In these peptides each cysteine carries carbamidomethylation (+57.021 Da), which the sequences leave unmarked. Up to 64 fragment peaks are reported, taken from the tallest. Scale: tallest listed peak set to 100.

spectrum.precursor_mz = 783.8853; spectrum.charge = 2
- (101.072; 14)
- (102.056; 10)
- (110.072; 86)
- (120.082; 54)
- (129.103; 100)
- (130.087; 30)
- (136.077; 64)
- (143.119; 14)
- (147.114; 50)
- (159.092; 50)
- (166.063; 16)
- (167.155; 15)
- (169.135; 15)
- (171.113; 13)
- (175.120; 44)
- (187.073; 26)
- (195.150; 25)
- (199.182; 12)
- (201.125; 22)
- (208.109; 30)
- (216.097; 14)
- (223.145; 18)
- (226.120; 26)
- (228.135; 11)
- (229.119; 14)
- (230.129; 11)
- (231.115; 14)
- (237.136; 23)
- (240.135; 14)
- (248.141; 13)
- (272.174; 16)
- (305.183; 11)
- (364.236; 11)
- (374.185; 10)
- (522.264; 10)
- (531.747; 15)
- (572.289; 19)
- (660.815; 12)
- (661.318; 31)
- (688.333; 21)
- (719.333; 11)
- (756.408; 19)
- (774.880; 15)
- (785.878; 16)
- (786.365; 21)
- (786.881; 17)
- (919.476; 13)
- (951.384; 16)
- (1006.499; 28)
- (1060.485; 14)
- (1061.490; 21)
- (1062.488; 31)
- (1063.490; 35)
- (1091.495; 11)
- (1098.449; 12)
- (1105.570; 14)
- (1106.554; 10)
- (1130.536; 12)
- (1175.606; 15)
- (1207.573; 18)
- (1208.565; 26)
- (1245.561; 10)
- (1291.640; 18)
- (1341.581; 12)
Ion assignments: 101.072 a(1) | 102.056 immonium E | 120.082 immonium F | 136.077 immonium Y | 175.120 y(1) | 248.141 a(2) | 272.174 y(2) | 756.408 y(7) | 774.880 parent-H2O^2 | 919.476 y(8) | 1006.499 y(9) | 1105.570 y(10) | 1291.640 y(12)
First choice: QFGEVSYGANEIPR - 0.99
Error: +5.5 ppm; Explained intensity: 23%; Cleavages seen: 7 of 13; Organism: Candida albicans; Order not shown by the fragments: Q1-F2, G3-E4, G8-I12

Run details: The specimen is from Candida albicans. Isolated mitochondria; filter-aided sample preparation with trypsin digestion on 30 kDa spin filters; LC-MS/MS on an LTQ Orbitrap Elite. Protease used: trypsin. The instrument in this experiment was LTQ Orbitrap Elite; ions were fragmented by HCD.